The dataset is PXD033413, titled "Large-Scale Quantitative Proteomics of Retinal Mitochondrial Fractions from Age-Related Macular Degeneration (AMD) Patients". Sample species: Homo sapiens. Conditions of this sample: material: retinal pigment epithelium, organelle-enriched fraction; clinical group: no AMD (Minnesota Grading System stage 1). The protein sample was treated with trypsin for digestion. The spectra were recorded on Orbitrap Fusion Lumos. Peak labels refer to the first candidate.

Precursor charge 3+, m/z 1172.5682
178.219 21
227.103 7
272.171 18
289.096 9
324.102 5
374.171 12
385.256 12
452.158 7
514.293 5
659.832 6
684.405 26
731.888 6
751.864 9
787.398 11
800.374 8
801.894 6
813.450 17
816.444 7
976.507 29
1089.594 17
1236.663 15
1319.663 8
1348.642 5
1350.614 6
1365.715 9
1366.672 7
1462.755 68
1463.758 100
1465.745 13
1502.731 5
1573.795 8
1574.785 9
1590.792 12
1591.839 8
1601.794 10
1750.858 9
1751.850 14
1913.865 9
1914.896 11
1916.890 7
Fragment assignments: Q[Deamidated]P internal (227.10) | y2 (272.17) | YC[Carbamidomethyl] internal (324.10) | PEF internal (374.17) | y3 (385.26) | y4 (514.29) | y6 (684.41) | y12 2+ (731.89) | b15 2+ (751.86) | y13-H2O 2+ (787.40) | y7 (813.45) | b9 (816.44) | y8 (976.51) | y9 (1089.59) | y10 (1236.66) | y22 2+ (1350.61) | y11 (1365.72) | y12 (1462.76) | y12 iso1 (1463.76) | b15 (1502.73) | y13-H2O (1573.80) | y13-NH3 (1574.79) | b16 (1601.79) | y14 (1751.85) | y15 (1914.90)
Call: VASTTATALKEEDGQVYC[Carbamidomethyl]Q[Deamidated]PEFLYEGLELPR [60%]; VASTTATALKEEDGQVYC[Carbamidomethyl]QPEFLYEGLELPR isolated at M+1 [25%]
A deamidated peptide is hard to tell from a heavier isotope of the unmodified one.
Precursor neutral mass: 3514.683 Da